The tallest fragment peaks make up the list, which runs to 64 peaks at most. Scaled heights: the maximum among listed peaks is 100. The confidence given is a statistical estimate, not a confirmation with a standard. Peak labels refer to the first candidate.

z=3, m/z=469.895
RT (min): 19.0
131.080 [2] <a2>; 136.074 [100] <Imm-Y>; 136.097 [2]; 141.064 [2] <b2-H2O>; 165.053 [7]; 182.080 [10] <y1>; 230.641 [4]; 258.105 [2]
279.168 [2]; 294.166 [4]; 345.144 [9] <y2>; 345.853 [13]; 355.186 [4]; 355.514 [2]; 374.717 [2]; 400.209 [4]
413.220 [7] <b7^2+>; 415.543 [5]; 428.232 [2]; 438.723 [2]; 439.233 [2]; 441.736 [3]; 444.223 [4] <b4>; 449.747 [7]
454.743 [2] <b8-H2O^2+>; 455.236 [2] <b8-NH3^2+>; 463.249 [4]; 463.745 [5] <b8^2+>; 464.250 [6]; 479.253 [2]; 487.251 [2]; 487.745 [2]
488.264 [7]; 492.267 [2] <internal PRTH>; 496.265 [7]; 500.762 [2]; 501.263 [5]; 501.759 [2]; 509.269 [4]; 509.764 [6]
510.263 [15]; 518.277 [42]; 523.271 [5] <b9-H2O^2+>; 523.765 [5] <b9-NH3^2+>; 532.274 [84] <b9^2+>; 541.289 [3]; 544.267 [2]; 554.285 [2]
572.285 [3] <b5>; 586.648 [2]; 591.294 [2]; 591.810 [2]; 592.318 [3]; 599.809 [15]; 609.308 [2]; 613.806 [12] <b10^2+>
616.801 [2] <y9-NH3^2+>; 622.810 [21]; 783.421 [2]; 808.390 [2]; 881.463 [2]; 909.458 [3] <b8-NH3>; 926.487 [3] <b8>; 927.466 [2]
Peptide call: GTERQPRTHYY - 0.99
PTMs: none
Formula: C61H90N20O19
Calculated mass: 1406.6691 Da
Protein match: Lactotransferrin (LTF, P02788)
Position in protein: 102-112
Measured neutral mass: 1406.663 Da
Residues the ladder does not order: G1-R4, P6-R7

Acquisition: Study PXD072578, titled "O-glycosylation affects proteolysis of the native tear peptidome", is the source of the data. Origin (species): Homo sapiens. Sample details: material: tear fluid; extract: endogenous peptides (10 kDa filtrate). Prep note: protease digestion skipped. Instrument: Orbitrap Eclipse (fragmentation by HCD).